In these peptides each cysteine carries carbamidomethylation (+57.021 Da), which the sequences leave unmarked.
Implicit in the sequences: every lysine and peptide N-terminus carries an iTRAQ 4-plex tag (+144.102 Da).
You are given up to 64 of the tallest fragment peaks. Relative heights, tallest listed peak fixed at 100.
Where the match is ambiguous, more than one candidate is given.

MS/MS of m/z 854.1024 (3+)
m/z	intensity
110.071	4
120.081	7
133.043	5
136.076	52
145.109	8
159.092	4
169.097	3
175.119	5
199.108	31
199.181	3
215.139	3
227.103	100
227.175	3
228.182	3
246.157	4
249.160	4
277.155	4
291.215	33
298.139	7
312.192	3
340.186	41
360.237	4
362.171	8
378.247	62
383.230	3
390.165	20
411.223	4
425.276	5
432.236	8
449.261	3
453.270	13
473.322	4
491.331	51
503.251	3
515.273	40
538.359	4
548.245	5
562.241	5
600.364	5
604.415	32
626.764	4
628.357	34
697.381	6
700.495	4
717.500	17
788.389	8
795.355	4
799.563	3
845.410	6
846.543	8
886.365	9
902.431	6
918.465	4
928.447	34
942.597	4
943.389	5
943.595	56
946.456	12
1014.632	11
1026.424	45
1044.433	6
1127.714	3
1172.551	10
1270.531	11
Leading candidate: TWT[+79.9663]LCGTPEYLAPEIILSK 99%
PTMs: phosphorylation on T3
Chemical formula: C109[13C]6H183N24[15N]2O35PS
Calculated mass: 2559.2940 Da
Precursor error: -3.3 ppm
Bond coverage: 15 of 18
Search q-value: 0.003
Residues whose order the peaks leave open: T3-C5, P8-E9
Fragment ions:
110.071	4	n/a
120.081	7	n/a
133.043	5	imm(C(cam))
136.076	52	imm(Y)
145.109	8	whole tag
159.092	4	imm(W)
169.097	3	internal-AP
175.119	5	n/a
199.108	31	internal-TP
199.181	3	internal-II-CO
215.139	3	n/a
227.103	100	internal-PE
227.175	3	internal-II
228.182	3	n/a
246.157	4	b1
249.160	4	internal-YL-CO
277.155	4	internal-YL
291.215	33	y1
298.139	7	internal-APE
312.192	3	n/a
340.186	41	internal-PEI
360.237	4	y2-H2O
362.171	8	n/a
378.247	62	y2
383.230	3	n/a
390.165	20	internal-PEY
411.223	4	internal-LAPE
425.276	5	n/a
432.236	8	b2
449.261	3	n/a
453.270	13	internal-PEII
473.322	4	y3-H2O
491.331	51	y3
503.251	3	internal-PEYL
515.273	40	b3-H3PO4
538.359	4	n/a
548.245	5	n/a
562.241	5	n/a
600.364	5	n/a
604.415	32	y4
626.764	4	n/a
628.357	34	b4-H3PO4
697.381	6	n/a
700.495	4	n/a
717.500	17	y5
788.389	8	b5-H3PO4
795.355	4	n/a
799.563	3	n/a
845.410	6	b6-H3PO4
846.543	8	y6
886.365	9	b5
902.431	6	n/a
918.465	4	n/a
928.447	34	n/a
942.597	4	n/a
943.389	5	b6
943.595	56	y7
946.456	12	b7-H3PO4
1014.632	11	y8
1026.424	45	b7-H2O
1044.433	6	b7
1127.714	3	y9
1172.551	10	b9-H3PO4
1270.531	11	b9

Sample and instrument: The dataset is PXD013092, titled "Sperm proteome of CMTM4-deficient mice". The sample was sourced from Mus musculus. Conditions of this sample: material: sperm; itraq mix: Cmtm4 knockout and wild type. The proteins had been digested by trypsin. The instrument was Q Exactive.